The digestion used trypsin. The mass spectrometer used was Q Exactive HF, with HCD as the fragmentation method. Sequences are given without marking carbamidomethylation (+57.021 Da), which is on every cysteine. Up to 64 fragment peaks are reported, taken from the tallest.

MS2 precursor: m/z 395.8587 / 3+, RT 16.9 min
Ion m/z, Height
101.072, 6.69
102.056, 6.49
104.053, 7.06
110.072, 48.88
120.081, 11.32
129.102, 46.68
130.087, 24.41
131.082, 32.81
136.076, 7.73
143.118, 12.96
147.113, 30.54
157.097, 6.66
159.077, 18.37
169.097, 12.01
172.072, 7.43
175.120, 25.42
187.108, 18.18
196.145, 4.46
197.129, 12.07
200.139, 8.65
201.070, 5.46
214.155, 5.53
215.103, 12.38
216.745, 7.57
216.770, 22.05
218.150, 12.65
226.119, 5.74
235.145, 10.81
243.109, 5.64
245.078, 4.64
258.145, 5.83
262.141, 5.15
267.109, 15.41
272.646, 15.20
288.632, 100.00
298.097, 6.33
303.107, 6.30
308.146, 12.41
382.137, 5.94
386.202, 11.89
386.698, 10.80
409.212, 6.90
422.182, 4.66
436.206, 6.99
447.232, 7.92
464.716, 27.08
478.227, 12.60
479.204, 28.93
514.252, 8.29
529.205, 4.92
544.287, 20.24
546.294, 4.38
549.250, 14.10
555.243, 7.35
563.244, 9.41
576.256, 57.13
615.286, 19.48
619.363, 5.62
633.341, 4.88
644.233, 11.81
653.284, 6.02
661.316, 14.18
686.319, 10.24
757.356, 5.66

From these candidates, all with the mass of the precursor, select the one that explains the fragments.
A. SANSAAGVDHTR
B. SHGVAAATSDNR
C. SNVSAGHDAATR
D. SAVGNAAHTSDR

Chosen: D (SAVGNAAHTSDR). Number of matched b and y ions: 3 for A, 1 for B, 1 for C and 11 for D.

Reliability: secure, 99%
Peak labels: y1 +R (175.120), y4 +TSD (478.227), y5 +H (615.286), y5^2+ (308.146), y6 +A (686.319), y7 +A (757.356), y8^2+ +N (436.206), y9^2+ +G (464.716), y10^2+ +V (514.252), b2 +SA (159.077), b3 +V (258.145), a2 (131.082), GNA internal (243.109), immonium H (110.072)